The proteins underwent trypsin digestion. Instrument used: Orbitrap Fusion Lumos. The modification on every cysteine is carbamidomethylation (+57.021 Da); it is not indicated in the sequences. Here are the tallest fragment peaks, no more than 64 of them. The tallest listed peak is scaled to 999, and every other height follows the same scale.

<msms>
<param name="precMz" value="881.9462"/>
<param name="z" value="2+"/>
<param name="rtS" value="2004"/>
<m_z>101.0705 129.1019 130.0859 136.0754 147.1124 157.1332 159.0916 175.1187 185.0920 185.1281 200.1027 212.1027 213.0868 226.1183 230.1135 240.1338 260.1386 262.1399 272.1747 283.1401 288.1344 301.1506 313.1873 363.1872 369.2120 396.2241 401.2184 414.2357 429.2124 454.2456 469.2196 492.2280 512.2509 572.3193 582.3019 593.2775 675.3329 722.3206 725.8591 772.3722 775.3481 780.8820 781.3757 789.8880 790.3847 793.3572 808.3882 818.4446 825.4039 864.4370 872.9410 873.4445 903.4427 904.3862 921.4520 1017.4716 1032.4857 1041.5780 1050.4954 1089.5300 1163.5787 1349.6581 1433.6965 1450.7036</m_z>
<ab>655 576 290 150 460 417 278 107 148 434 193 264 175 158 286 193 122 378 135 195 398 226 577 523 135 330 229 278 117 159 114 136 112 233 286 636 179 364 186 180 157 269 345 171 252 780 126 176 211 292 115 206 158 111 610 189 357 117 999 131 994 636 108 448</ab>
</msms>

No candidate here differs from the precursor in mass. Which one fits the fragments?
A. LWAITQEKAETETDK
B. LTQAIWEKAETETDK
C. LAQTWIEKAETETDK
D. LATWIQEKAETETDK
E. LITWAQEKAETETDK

The answer is C, LAQTWIEKAETETDK.

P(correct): 0.99
Matched peaks: 1050.4954 [y9], 1163.5787 [y10], 793.3572 [y7], 101.0705 [imm. Q], 593.2775 [y5], 1349.6581 [y11], 921.4520 [y8], 313.1873 [b3], 129.1019 [y1-H2O], 363.1872 [y3], 147.1124 [y1], 1450.7036 [y12], 185.1281 [b2], 157.1332 [a2], 288.1344 [internal-TW], 262.1399 [y2], 722.3206 [y6], 1032.4857 [y9-H2O], 781.3757 [y13-NH3^2], 396.2241 [b4-H2O], 130.0859 [y1-NH3], 230.1135 [internal-QT], 159.0916 [imm. W], 414.2357 [b4], 780.8820 [y13-H2O^2], 212.1027 [internal-QT-H2O], 790.3847 [y13^2+i], 401.2184 [internal-TWI], 301.1506 [internal-AQT], 825.4039 [y14^2], 873.4445 [prec-H2O^2+i], 283.1401 [internal-AQT-H2O], 200.1027 [internal-AQ], 725.8591 [y12^2], 675.3329 [y11^2], 789.8880 [y13^2], 903.4427 [y8-H2O], 775.3481 [y7-H2O], 492.2280 [y4], 260.1386 [internal-TW-CO], 1041.5780 [b9], 429.2124 [internal-WIE], 872.9410 [prec-H2O^2]